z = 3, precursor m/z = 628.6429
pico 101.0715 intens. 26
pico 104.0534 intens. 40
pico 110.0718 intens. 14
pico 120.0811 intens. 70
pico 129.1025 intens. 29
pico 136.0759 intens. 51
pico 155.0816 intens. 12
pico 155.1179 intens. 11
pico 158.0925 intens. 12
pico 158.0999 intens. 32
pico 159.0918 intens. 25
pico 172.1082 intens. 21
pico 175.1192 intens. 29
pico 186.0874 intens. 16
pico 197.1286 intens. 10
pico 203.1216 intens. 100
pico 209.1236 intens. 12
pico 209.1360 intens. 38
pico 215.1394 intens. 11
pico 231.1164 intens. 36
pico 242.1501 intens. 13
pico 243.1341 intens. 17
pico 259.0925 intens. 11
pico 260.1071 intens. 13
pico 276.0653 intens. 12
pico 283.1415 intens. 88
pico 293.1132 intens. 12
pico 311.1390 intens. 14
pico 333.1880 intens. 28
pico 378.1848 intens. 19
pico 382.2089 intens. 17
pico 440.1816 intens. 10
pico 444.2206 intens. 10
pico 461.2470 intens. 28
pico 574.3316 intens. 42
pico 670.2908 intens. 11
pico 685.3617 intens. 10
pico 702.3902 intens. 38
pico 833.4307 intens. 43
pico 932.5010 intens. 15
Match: MVFYEPGQVMQLQGTR, 99%
Mods: none
Monoisotopic mass: 1882.9070 Da
Mass error: -0.1 ppm
Cleavages seen: 10 of 15
Assignments:
101.0715	imm Q
104.0534	imm M
120.0811	imm F
136.0759	imm Y
155.0816	internal PG
158.0925	y1-17
175.1192	y1
186.0874	internal GQ
203.1216	a2
231.1164	b2
242.1501	internal QL
260.1071	internal MQ
283.1415	internal PGQ
293.1132	internal YE
311.1390	internal FY
333.1880	y3
378.1848	b3
382.2089	internal PGQV
440.1816	internal FYE
444.2206	y4-17
461.2470	y4
574.3316	y5
670.2908	b5
685.3617	y6-17
702.3902	y6
833.4307	y7
932.5010	y8

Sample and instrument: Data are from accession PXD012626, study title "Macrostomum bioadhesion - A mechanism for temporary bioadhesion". The sample under study is from Macrostomum lignano. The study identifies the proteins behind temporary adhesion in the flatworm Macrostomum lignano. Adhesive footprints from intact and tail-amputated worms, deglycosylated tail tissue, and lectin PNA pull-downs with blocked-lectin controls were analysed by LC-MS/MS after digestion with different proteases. Experimental condition: strain: DV1. Digestion enzyme: trypsin. The mass spectrometer used was Q Exactive, with HCD as the fragmentation method.